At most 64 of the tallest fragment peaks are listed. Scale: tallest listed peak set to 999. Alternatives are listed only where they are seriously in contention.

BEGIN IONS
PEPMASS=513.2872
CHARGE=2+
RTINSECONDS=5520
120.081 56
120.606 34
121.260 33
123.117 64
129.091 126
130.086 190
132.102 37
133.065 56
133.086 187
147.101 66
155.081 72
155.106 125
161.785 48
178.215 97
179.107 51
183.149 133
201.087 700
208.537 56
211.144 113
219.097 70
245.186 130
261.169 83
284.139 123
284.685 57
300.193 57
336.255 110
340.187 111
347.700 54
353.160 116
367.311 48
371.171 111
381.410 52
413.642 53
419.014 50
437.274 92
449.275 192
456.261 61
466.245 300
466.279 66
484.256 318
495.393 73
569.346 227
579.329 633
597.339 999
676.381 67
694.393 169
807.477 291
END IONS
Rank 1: IPWSIPLEA, high / PIWSIPLEA, very low
Two adjacent residues could be the other way round.
Modified residues: none; Calculated mass: 1024.5593 Da; Mass error: +0.5 ppm; Intensity explained: 65%; Bonds covered: 5 of 8; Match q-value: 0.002; Protein match: Inositol hexakisphosphate and diphosphoinositol-pentakisphosphate kinase 2 (PPIP5K2, O43314); Residues: 356-364; Measured neutral mass: 1024.560 Da; Order not shown by the fragments: I1-P2, W3-S4, E8-A9
Peak assignments, assuming the first: 183.149 = a2, 201.087 = y2-H2O, 211.144 = b2, 219.097 = y2, 284.139 = PW internal, 340.187 = PLE internal, 353.160 = PWS-H2O internal, 371.171 = PWS internal, 456.261 = a4, 466.245 = b4-H2O, 484.256 = b4, 569.346 = a5, 579.329 = b5-H2O, 597.339 = b5, 676.381 = b6-H2O, 694.393 = b6, 807.477 = b7

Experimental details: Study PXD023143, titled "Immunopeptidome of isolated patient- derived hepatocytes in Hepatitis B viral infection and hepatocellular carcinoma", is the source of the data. The sample under study is from Homo sapiens. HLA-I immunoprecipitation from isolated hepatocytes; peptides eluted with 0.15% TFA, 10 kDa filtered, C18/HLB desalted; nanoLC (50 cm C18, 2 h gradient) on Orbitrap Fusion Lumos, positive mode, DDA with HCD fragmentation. The sample: extract: HLA-I bound peptides (immunoprecipitation). Which protease was used? None; the peptides were measured undigested. Measured on Orbitrap Fusion Lumos (HCD).